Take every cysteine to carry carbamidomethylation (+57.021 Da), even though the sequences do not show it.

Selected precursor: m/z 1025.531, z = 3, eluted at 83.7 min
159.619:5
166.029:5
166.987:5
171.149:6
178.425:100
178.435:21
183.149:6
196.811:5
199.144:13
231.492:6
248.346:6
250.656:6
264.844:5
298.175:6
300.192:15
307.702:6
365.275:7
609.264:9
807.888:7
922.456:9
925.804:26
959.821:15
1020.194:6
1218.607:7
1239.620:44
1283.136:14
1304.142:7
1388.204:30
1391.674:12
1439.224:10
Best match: VVTPLSPPTNLHLEANPDTGVLTVSW[Dioxidation]ER (prob. 0.35)
Measured neutral mass: 3073.571 Da
Fragment annotation:
1239.62,y22++
1388.20,y25++
925.80,y25+++
300.19,b3+
1283.14,y23++
199.14,b2+
1391.67,y12+
609.26,y4+
922.46,y7+
171.15,a2+
298.18,int. VTP

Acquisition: The sample analysed here came from Homo sapiens. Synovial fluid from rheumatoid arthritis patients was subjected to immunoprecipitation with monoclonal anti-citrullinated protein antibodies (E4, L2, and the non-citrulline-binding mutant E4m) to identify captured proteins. Experimental condition: material: synovial fluid, immunoprecipitated; clinical group: rheumatoid arthritis. The digest was prepared with trypsin. Peptides were fragmented with HCD and the spectra were recorded on Orbitrap Fusion Lumos.